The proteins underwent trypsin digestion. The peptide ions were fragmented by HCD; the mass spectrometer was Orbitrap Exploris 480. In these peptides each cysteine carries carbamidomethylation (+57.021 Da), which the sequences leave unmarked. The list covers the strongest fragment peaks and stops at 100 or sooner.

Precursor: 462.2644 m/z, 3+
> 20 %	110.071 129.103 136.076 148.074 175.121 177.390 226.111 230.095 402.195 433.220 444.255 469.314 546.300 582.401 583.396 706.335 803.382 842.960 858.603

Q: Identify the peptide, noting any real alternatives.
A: NKLILPCLGNSR [high]

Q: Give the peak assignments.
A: 175.121 -> y1; 433.220 -> y4; 546.300 -> y5; 706.335 -> y6; 803.382 -> y7; 402.195 -> y7(2+); 469.314 -> b4; 582.401 -> b5

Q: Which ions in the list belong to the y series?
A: y1, y4, y5, y6 and y7.

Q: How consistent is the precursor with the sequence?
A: The error is +4.1 ppm relative to the theoretical m/z of 462.2625.